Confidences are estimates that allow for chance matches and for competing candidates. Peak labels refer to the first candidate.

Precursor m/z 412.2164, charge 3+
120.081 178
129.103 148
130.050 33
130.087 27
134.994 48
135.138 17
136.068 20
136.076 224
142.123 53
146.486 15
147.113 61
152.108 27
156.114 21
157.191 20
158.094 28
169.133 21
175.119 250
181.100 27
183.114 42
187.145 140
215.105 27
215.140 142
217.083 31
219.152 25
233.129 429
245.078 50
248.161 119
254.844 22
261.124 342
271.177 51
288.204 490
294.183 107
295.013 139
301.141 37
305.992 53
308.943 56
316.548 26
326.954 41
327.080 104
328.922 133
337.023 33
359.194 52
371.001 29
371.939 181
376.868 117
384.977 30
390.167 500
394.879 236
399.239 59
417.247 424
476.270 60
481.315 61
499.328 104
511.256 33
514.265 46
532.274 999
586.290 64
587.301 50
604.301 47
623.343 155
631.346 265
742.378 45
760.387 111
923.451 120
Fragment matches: 136.076 = Y immonium, 158.094 = y(1)-NH3, 175.119 = y(1), 187.145 = a(2), 215.105 = int(VD), 215.140 = b(2), 217.083 = int(DE-CO), 233.129 = int(PY-CO), 245.078 = int(DE), 261.124 = int(PY), 271.177 = y(2)-NH3, 288.204 = y(2), 294.183 = b(3)-H2O, 390.167 = int(PYE), 399.239 = y(3)-H2O, 417.247 = y(3), 514.265 = y(4)-H2O, 532.274 = y(4), 586.290 = b(5)-H2O, 604.301 = b(5), 631.346 = y(5), 742.378 = y(6)-H2O, 760.387 = y(6), 923.451 = y(7)
Sequence: LTPYEVDELR (confidence 99%)
Elemental formula: C55H87N13O19 | Precursor error: +2.6 ppm | Cleavages seen: 8 of 9 | From protein: Probable ATP-dependent RNA helicase DDX17 (DDX17, Q92841) | Measured neutral mass: 1233.627 Da | Stretches of unproven order: L1-T2

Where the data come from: Source organism: Homo sapiens. Digest: trypsin. Fragmentation: HCD.